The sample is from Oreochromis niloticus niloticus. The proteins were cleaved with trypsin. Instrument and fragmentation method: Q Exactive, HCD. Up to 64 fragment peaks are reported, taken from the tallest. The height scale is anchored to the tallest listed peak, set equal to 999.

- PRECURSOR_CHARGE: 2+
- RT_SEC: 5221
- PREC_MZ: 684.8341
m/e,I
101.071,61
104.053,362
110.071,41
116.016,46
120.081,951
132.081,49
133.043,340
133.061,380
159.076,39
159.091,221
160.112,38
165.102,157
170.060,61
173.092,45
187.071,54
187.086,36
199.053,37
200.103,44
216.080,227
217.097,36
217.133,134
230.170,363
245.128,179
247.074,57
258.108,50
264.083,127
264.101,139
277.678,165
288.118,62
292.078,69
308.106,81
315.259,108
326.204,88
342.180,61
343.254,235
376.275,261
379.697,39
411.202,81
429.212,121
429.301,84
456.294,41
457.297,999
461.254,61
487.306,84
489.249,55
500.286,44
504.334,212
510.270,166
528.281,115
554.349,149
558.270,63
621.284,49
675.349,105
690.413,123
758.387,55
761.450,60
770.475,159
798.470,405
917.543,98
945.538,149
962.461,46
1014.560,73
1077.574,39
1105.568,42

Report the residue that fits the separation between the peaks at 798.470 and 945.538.
The spacing of 147.068 matches phenylalanine (F), whose residue mass is 147.068.

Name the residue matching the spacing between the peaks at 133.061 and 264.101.
That is a gap of 131.040, so it matches methionine (M) (residue mass 131.040).

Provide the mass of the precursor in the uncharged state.
1367.654 Da = 2 × (m/z − 1.00728).

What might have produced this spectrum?
(tmt)-LNPPFFC(cam)MN
Est. probability: 99%
Could also be: n/a

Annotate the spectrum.
b2 = 457.297, imm(F) = 120.081, b5 = 798.470, y1 = 133.061, whole tag = 230.170, imm(M) = 104.053, imm(C(cam)) = 133.043, b1 = 343.254, int PF = 245.128, a5 = 770.475, b6 = 945.538, b3 = 554.349, y2 = 264.101, int PF-CO = 217.133, int C(cam)M-CO = 264.083, a1 = 315.259, a6 = 917.543, a2 = 429.301, int FC(cam) = 308.106, int C(cam)M = 292.078, int PPF = 342.180, y2-NH3 = 247.074, int PPFF = 489.249, b7 = 1105.568, a7 = 1077.574

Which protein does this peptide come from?
Ependymin (LOC100699761, I3KPN7), residues 203 to 211.

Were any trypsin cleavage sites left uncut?
No, none.

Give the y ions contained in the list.
y1 and y2.